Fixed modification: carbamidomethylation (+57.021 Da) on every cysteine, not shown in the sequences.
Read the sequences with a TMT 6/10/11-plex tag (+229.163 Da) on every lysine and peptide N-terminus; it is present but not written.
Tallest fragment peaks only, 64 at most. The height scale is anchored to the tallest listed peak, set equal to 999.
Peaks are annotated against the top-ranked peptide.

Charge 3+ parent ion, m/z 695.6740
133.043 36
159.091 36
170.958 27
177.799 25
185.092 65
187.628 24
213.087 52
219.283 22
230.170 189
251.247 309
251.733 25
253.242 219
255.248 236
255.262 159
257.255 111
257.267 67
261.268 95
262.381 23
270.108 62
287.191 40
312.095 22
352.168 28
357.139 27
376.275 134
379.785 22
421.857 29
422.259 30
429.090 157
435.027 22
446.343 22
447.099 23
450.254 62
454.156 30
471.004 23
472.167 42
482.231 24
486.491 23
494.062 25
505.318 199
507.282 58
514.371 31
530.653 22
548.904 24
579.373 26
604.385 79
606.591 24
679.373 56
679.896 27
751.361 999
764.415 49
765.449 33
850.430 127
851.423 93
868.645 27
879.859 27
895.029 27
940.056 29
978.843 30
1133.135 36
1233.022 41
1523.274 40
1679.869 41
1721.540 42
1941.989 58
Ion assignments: 376.275 y1, 505.318 y2, 604.385 y3, 764.415 y4, 287.191 b1, 450.254 b2, 751.361 b4, 850.430 b5, 422.259 a2, 270.108 PDG internal, 357.139 PDGS internal, 472.167 PDGSD internal, 133.043 Imm-C(cam), 159.091 Imm-W, 230.170 intact tag
Peptide: GYWDVPDGSDCVEK [99%]
Mods: only the fixed ones | Matched intensity: 44% | Source protein: NADH dehydrogenase [ubiquinone] 1 alpha subcomplex subunit 11 (A0A3Q2CXQ5) | Species: Cyprinodon variegatus | Precursor neutral mass: 2084.000 Da

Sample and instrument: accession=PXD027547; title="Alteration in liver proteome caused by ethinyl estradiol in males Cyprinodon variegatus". Species: Cyprinodon variegatus. Proteins were subjected to digestion with trypsin. Instrument used: LTQ Orbitrap Elite.